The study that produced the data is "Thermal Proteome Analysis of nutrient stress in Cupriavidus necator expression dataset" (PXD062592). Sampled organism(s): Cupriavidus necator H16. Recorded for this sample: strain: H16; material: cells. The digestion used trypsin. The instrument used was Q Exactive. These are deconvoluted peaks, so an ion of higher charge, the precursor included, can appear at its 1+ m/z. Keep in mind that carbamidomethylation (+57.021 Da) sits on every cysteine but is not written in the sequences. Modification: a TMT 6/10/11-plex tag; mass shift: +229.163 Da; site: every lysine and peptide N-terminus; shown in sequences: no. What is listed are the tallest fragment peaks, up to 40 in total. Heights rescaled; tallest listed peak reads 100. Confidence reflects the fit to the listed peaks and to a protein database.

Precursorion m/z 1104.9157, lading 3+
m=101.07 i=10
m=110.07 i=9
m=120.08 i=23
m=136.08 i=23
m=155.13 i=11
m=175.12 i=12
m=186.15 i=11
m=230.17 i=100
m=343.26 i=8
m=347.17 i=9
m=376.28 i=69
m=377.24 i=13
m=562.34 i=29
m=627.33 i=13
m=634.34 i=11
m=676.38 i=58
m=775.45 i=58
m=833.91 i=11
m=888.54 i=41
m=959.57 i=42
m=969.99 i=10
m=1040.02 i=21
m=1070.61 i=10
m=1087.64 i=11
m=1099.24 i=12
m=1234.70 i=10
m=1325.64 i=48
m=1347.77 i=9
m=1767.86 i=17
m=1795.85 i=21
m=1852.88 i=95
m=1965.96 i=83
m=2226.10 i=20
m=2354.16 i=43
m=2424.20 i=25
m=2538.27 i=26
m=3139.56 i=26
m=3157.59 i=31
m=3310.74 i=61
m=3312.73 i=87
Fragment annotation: 376.28 is y1 | 562.34 is y3 | 676.38 is y4 | 775.45 is y5 | 888.54 is y6 | 959.57 is y7 | 1087.64 is y8 | 1234.70 is y9 | 1347.77 is y10 | 377.24 is b1 | 634.34 is b3 | 1325.64 is b8 | 833.91 is b11 2+ | 1795.85 is b12 | 1852.88 is b13 | 1965.96 is b14 | 1040.02 is b15 2+ | 2226.10 is b16 | 2354.16 is b17 | 2538.27 is b19 | 1070.61 is y8-NH3 | 1767.86 is a12 | 1099.24 is p-NH3 3+ | 3312.73 is p | 347.17 is int(FQA) | 101.07 is imm. Q | 120.08 is imm. F | 136.08 is imm. Y | 230.17 is intact tag
Leading candidate: FQEQERYDINNEGLLFQALVNGEK [99%]
Modifications: only the fixed ones
Formula: C142[13C]8H232N36[15N]2O46
Calculated mass: 3311.7192 Da
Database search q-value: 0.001
From protein: DUF1488 domain-containing protein (H16_A1365, Q0KBX0)
Residues: 5-28
Species: Cupriavidus necator
Observed mass: 3311.725 Da
Order not shown by the fragments: Q2-E3, Q4-D8, I9-N11, G22-E23